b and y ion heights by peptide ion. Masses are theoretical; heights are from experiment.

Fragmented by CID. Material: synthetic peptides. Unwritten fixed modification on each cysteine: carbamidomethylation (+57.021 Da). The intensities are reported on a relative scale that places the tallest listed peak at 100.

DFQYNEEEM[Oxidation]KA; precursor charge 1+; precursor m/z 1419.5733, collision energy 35
494.23 Th / 33.3 <y4>;
554.22 Th / 38.9 <b4>;
623.27 Th / 83.3 <y5>;
668.27 Th / 22.2 <b5>;
752.31 Th / 66.7 <y6>;
797.31 Th / 94.4 <b6>;
866.36 Th / 66.7 <y7>;
926.35 Th / 77.8 <b7>;
1029.42 Th / 55.6 <y8>;
1055.40 Th / 100.0 <b8>;
1157.48 Th / 16.7 <y9>;
1202.43 Th / 33.3 <b9>;
1304.55 Th / 61.1 <y10>;
1330.53 Th / 11.1 <b10>

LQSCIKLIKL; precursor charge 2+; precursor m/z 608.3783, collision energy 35
242.15 Th / 16.9 <b2>;
260.20 Th / 18.6 <y2>;
329.18 Th / 3.4 <b3>;
364.28 Th / 10.2 <y6 2+>;
373.28 Th / 8.5 <y3>;
422.24 Th / 3.4 <b7 2+>;
444.29 Th / 3.4 <y7 2+>;
478.78 Th / 20.3 <b8 2+>;
486.36 Th / 22.0 <y4>;
487.81 Th / 15.3 <y8 2+>;
489.21 Th / 3.4 <b4>;
542.83 Th / 100.0 <b9 2+>;
551.84 Th / 50.8 <y9 2+>;
602.30 Th / 3.4 <b5>;
614.46 Th / 1.7 <y5>;
727.54 Th / 6.8 <y6>;
730.39 Th / 5.1 <b6>;
843.48 Th / 28.8 <b7>;
887.57 Th / 8.5 <y7>;
956.56 Th / 79.6 <b8>;
974.61 Th / 45.8 <y8>;
1084.65 Th / 5.1 <b9>

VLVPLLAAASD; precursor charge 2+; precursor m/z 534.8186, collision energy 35
213.16 Th / 12.0 <b2>;
221.08 Th / 14.0 <y2>;
292.11 Th / 12.0 <y3>;
312.23 Th / 30.0 <b3>;
363.15 Th / 66.0 <y4>;
409.28 Th / 8.0 <b4>;
434.19 Th / 100.0 <y5>;
522.36 Th / 20.0 <b5>;
547.27 Th / 10.0 <y6>;
635.45 Th / 92.0 <b6>;
660.36 Th / 10.0 <y7>;
706.49 Th / 84.0 <b7>;
757.41 Th / 98.0 <y8>;
777.52 Th / 20.0 <b8>;
848.56 Th / 32.0 <b9>;
856.48 Th / 6.0 <y9>;
935.59 Th / 16.0 <b10>;
969.56 Th / 4.0 <y10>

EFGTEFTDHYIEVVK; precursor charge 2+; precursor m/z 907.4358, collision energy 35
345.25 Th / 18.8 <y3>;
474.29 Th / 25.0 <y4>;
587.38 Th / 18.8 <y5>;
625.82 Th / 25.0 <y10 2+>;
690.35 Th / 12.5 <y11 2+>;
711.30 Th / 6.2 <b6>;
735.31 Th / 18.8 <b12 2+>;
740.87 Th / 31.2 <y12 2+>;
750.44 Th / 37.5 <y6>;
769.38 Th / 100.0 <y13 2+>;
784.85 Th / 12.5 <b13 2+>;
834.38 Th / 6.2 <b14 2+>;
842.91 Th / 50.0 <y14 2+>;
887.50 Th / 62.5 <y7>;
1002.53 Th / 56.2 <y8>;
1064.43 Th / 18.8 <b9>;
1103.57 Th / 93.8 <y9>;
1227.50 Th / 18.8 <b10>;
1250.64 Th / 93.8 <y10>;
1340.58 Th / 25.0 <b11>;
1379.68 Th / 31.2 <y11>;
1469.62 Th / 31.2 <b12>;
1537.75 Th / 12.5 <y13>;
1568.69 Th / 37.5 <b13>;
1667.76 Th / 25.0 <b14>

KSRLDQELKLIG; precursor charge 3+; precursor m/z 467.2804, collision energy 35
189.12 Th / 23.8 <y2>;
243.16 Th / 9.5 <b4 2+>;
300.68 Th / 85.7 <b5 2+>;
302.21 Th / 9.5 <y3>;
364.71 Th / 9.5 <b6 2+>;
400.75 Th / 14.3 <y7 2+>;
429.23 Th / 52.4 <b7 2+>;
430.30 Th / 33.3 <y4>;
458.26 Th / 52.4 <y8 2+>;
485.32 Th / 19.0 <b4>;
485.77 Th / 14.3 <b8 2+>;
543.39 Th / 28.6 <y5>;
549.82 Th / 100.0 <b9 2+>;
592.85 Th / 14.3 <y10 2+>;
600.35 Th / 28.6 <b5>;
606.36 Th / 66.6 <b10 2+>;
636.37 Th / 100.0 <y11 2+>;
662.90 Th / 9.5 <b11 2+>;
672.43 Th / 9.5 <y6>;
800.49 Th / 28.6 <y7>;
970.53 Th / 4.8 <b8>

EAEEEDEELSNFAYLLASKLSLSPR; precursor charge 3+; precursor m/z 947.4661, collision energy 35
330.13 Th / 4.0 <b3>;
359.20 Th / 9.0 <y3>;
479.79 Th / 3.0 <y9 2+>;
559.32 Th / 5.0 <y5>;
588.21 Th / 4.0 <b5>;
592.87 Th / 3.0 <y11 2+>;
672.40 Th / 5.0 <y6>;
674.40 Th / 8.0 <y12 2+>;
703.24 Th / 4.0 <b6>;
709.92 Th / 12.0 <y13 2+>;
783.46 Th / 7.0 <y14 2+>;
800.50 Th / 3.0 <y7>;
832.28 Th / 10.0 <b7>;
840.48 Th / 29.0 <y15 2+>;
883.99 Th / 95.0 <y16 2+>;
887.53 Th / 10.0 <y8>;
940.54 Th / 24.0 <y17 2+>;
961.33 Th / 2.0 <b8>;
1005.06 Th / 89.0 <y18 2+>;
1069.58 Th / 55.0 <y19 2+>;
1071.65 Th / 4.0 <y10>;
1074.41 Th / 11.0 <b9>;
1085.00 Th / 5.0 <b19 2+>;
1127.09 Th / 100.0 <y20 2+>;
1141.54 Th / 6.0 <b20 2+>;
1161.44 Th / 6.0 <b10>;
1184.74 Th / 2.0 <y11>;
1191.61 Th / 54.0 <y21 2+>;
1241.60 Th / 4.0 <b22 2+>;
1256.13 Th / 41.0 <y22 2+>;
1320.66 Th / 20.0 <y23 2+>;
1347.80 Th / 5.0 <y12>

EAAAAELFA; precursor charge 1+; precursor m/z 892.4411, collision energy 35
272.12 Th / 9.3 <b3>;
343.16 Th / 14.0 <b4>;
414.20 Th / 34.9 <b5>;
479.25 Th / 7.0 <y4>;
543.24 Th / 30.2 <b6>;
550.29 Th / 14.0 <y5>;
621.32 Th / 20.9 <y6>;
656.33 Th / 100.0 <b7>;
692.36 Th / 20.9 <y7>;
763.40 Th / 14.0 <y8>;
803.39 Th / 25.6 <b8>

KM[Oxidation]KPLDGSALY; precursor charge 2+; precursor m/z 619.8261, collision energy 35
182.08 Th / 1.0 <y1>;
276.14 Th / 7.0 <b2>;
295.17 Th / 9.0 <y2>;
404.23 Th / 9.0 <b3>;
437.23 Th / 2.0 <b8 2+>;
453.23 Th / 1.0 <y4>;
472.75 Th / 16.0 <b9 2+>;
510.26 Th / 4.0 <y5>;
529.29 Th / 100.0 <b10 2+>;
614.37 Th / 1.0 <b5>;
729.40 Th / 25.0 <b6>;
786.42 Th / 2.0 <b7>;
835.42 Th / 14.0 <y8>;
873.45 Th / 3.0 <b8>;
944.49 Th / 13.0 <b9>;
963.51 Th / 5.0 <y9>;
1057.57 Th / 3.0 <b10>;
1110.55 Th / 8.0 <y10>

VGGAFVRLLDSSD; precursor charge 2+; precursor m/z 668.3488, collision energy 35
221.08 Th / 8.0 <y2>;
285.16 Th / 4.0 <b4>;
308.11 Th / 6.0 <y3>;
423.14 Th / 22.0 <y4>;
432.22 Th / 10.0 <b5>;
457.28 Th / 1.0 <b9 2+>;
514.80 Th / 8.0 <b10 2+>;
526.27 Th / 2.0 <y9 2+>;
531.29 Th / 10.0 <b6>;
536.22 Th / 11.0 <y5>;
558.31 Th / 11.0 <b11 2+>;
590.30 Th / 2.0 <y11 2+>;
601.83 Th / 23.0 <b12 2+>;
618.81 Th / 4.0 <y12 2+>;
649.30 Th / 7.0 <y6>;
687.39 Th / 13.0 <b7>;
800.48 Th / 15.0 <b8>;
805.41 Th / 27.0 <y7>;
904.47 Th / 22.0 <y8>;
913.56 Th / 100.0 <b9>;
1028.59 Th / 33.0 <b10>;
1051.54 Th / 18.0 <y9>;
1115.62 Th / 13.0 <b11>;
1122.58 Th / 2.0 <y10>;
1179.60 Th / 3.0 <y11>;
1236.62 Th / 2.0 <y12>

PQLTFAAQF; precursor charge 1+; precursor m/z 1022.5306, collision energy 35
339.20 Th / 13.0 <b3>;
365.18 Th / 2.0 <y3>;
436.22 Th / 2.0 <y4>;
440.25 Th / 9.0 <b4>;
583.29 Th / 8.0 <y5>;
587.32 Th / 34.0 <b5>;
658.36 Th / 48.0 <b6>;
684.34 Th / 18.0 <y6>;
729.39 Th / 47.0 <b7>;
797.42 Th / 13.0 <y7>;
857.45 Th / 100.0 <b8>;
925.48 Th / 12.0 <y8>

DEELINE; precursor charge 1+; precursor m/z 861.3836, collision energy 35
245.08 Th / 1.0 <b2>;
374.12 Th / 14.0 <b3>;
375.19 Th / 6.0 <y3>;
487.20 Th / 54.0 <b4>;
488.27 Th / 8.0 <y4>;
600.29 Th / 100.0 <b5>;
617.31 Th / 8.0 <y5>;
714.33 Th / 89.0 <b6>;
746.36 Th / 24.0 <y6>